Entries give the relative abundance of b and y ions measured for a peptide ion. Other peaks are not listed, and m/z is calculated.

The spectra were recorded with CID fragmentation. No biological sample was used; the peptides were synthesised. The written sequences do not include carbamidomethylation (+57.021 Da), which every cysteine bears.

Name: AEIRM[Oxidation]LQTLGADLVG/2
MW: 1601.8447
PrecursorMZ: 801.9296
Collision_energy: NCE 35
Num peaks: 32
288.192 1 y3
314.171 1 b3
403.219 1 y4
470.272 3 b4
474.256 1 y5
480.253 1 b8++
531.277 4 y6
536.795 2 b9++
565.305 3 b10++
600.824 8 b11++
617.308 2 b5
644.361 5 y7
645.348 2 y12++
658.337 80 b12++
701.890 4 y13++
714.879 100 b13++
730.392 5 b6
745.409 8 y8
764.414 65 b14++
766.411 3 y14++
858.450 15 b7
873.468 2 y9
959.498 8 b8
986.552 1 y10
1072.582 29 b9
1129.603 4 b10
1133.587 1 y11
1200.641 9 b11
1289.688 1 y12
1315.667 4 b12
1402.772 1 y13
1428.752 1 b13

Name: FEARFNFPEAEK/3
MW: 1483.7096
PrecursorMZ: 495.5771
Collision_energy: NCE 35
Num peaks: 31
147.113 1 y1
252.632 1 b4++
277.118 11 b2
287.148 7 y5++
326.166 1 b5++
347.193 2 y3
348.155 1 b3
360.682 3 y6++
383.188 3 b6++
417.703 1 y7++
456.722 8 b7++
476.235 2 y4
491.237 1 y8++
504.257 1 b4
505.248 1 b8++
569.288 3 y9++
569.769 3 b9++
573.288 24 y5
604.807 100 y10++
605.288 100 b10++
651.325 1 b5
669.328 20 y11++
669.809 20 b11++
720.356 2 y6
765.368 5 b6
834.399 1 y7
912.436 4 b7
981.468 1 y8
1009.489 1 b8
1138.532 1 b9
1209.569 1 b10

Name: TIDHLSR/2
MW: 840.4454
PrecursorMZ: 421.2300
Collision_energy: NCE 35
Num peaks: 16
175.119 5 y1
215.139 14 b2
234.116 1 b4++
256.651 11 y4++
262.151 10 y2
314.164 47 y5++
330.166 9 b3
334.174 1 b6++
370.706 12 y6++
375.235 15 y3
467.225 4 b4
512.294 20 y4
580.309 6 b5
627.321 100 y5
667.341 2 b6
740.405 1 y6

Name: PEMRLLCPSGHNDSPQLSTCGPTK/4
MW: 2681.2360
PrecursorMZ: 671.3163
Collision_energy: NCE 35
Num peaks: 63
227.103 2 b2
248.160 1 y2
314.168 1 b5++
332.160 1 y6++
345.213 2 y3
358.143 1 b3
375.676 5 y7++
402.235 5 y4
432.218 4 y8++
450.725 9 b7++
464.889 2 b12+++
496.247 1 y9++
499.252 2 b8++
503.231 11 b13+++
514.244 2 b4
514.572 2 y14+++
532.242 18 b14+++
533.579 1 y15+++
542.768 3 b9++
544.774 16 y10++
562.265 16 y5
562.590 16 y16+++
564.592 10 b15+++
571.278 2 b10++
588.290 1 y11++
594.941 1 y17+++
607.279 85 b16+++
627.328 5 b5
644.973 32 b17+++
645.803 6 y12++
648.284 2 y18+++
702.825 1 y13++
707.667 1 b19+++
723.674 1 y20+++
740.412 2 b6
750.345 54 y7
754.343 7 b13++
775.707 1 y21+++
797.859 41 b14++
799.865 2 y15++
812.368 1 b22+++
819.388 13 y22+++
843.381 1 y16++
846.385 6 b15++
862.402 5 y23+++
863.429 29 y8
891.907 13 y17++
900.443 2 b7
910.414 100 b16++
966.956 18 b17++
971.923 2 y18++
991.488 2 y9
997.496 1 b8
1010.472 3 b18++
1028.465 1 y19++
1060.996 1 b19++
1085.007 1 y20++
1088.541 4 y10
1141.549 1 b10
1175.573 1 y11
1228.578 1 y22++
1290.599 1 y12
1392.651 1 b12

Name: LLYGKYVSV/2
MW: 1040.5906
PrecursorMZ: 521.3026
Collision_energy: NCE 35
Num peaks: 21
205.118 9 y2
227.175 28 b2
288.181 1 b5++
304.187 1 y3
326.687 1 y6++
369.713 1 b6++
390.239 6 b3
408.219 13 y7++
419.247 1 b7++
447.260 1 b4
462.763 6 b8++
464.761 2 y8++
467.250 1 y4
575.355 1 b5
595.345 1 y5
652.366 15 y6
738.419 1 b6
815.430 100 y7
837.487 20 b7
924.519 8 b8
928.514 2 y8